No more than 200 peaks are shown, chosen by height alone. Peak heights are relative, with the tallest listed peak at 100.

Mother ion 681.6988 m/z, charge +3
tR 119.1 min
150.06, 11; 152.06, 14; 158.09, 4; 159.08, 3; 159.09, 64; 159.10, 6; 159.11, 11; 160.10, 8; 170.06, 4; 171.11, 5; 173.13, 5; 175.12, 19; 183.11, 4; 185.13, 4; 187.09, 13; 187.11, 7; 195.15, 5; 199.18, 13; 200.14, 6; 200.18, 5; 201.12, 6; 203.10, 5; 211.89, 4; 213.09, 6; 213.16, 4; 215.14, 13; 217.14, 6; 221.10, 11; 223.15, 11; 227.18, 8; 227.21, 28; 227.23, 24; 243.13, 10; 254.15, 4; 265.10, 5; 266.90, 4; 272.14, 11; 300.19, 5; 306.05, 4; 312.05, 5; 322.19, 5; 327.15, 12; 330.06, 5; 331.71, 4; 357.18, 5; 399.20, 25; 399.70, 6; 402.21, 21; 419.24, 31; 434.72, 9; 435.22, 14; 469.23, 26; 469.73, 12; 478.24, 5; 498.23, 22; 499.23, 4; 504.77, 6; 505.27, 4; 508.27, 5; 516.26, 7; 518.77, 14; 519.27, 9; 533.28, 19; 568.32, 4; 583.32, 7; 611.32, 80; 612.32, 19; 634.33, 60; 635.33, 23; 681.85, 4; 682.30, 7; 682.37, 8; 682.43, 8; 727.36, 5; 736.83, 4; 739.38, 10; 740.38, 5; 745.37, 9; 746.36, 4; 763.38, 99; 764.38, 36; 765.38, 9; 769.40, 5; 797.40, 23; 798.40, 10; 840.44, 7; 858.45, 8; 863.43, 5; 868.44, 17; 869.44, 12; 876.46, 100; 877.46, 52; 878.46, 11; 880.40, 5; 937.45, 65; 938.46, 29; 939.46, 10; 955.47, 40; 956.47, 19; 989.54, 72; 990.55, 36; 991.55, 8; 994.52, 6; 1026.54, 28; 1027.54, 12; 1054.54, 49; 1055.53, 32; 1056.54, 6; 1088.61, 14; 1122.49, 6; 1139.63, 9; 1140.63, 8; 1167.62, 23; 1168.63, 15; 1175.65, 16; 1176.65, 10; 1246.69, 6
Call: RDPELWASVLLETNPFR
Match confidence: very likely, 90%
Monoisotopic mass: 2042.0585 Da | Precursor error: +7.8 ppm | Bond coverage: 14 of 16 | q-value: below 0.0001 | From protein: Clathrin heavy chain (cltca, A0A286YAZ4)
Ion assignments: y1-NH3+ (158.09) | int. AS (159.08) | imm W (159.09) | int. SV-CO (159.11) | imm W iso1 (160.10) | y1+ (175.12) | int. SV (187.11) | int. LL-CO (199.18) | int. DP (213.09) | int. VL (213.16) | int. EL-CO (215.14) | int. LL (227.18) | int. EL (243.13) | b2+ (272.14) | int. SVL (300.19) | y2+ (322.19) | b6++ (399.20) | b6++ iso1 (399.70) | y3-NH3+ (402.21) | y3+ (419.24) | b7++ (434.72) | b8-H2O++ (469.23) | b8-H2O++ iso1 (469.73) | b8++ (478.24) | b4+ (498.23) | b4+ iso1 (499.23) | y4-NH3+ (516.26) | b9-H2O++ (518.77) | b9-H2O++ iso1 (519.27) | y4+ (533.28) | a5+ (583.32) | b5+ (611.32) | b5+ iso1 (612.32) | y5+ (634.33) | y5+ iso1 (635.33) | y6-H2O+ (745.37) | y6+ (763.38) | y6+ iso1 (764.38) | y6+ iso2 (765.38) | b6+ (797.40) | b6+ iso1 (798.40) | a7+ (840.44) | y7-H2O+ (858.45) | b7+ (868.44) | b7+ iso1 (869.44) | y7+ (876.46) | y7+ iso1 (877.46) | y7+ iso2 (878.46) | b8-H2O+ (937.45) | b8-H2O+ iso1 (938.46) | b8-H2O+ iso2 (939.46) | b8+ (955.47) | b8+ iso1 (956.47) | y8+ (989.54) | y8+ iso1 (990.55) | y8+ iso2 (991.55) | a9+ (1026.54) | a9+ iso1 (1027.54) | b9+ (1054.54) | b9+ iso1 (1055.53) | b9+ iso2 (1056.54) | y9+ (1088.61) | a10+ (1139.63) | a10+ iso1 (1140.63) | b10+ (1167.62) | b10+ iso1 (1168.63) | y10+ (1175.65) | y10+ iso1 (1176.65) | y11+ (1246.69)

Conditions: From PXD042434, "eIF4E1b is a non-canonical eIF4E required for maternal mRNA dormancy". organism=Danio rerio. Protein cleavage by trypsin. MS2 fragmentation method: HCD.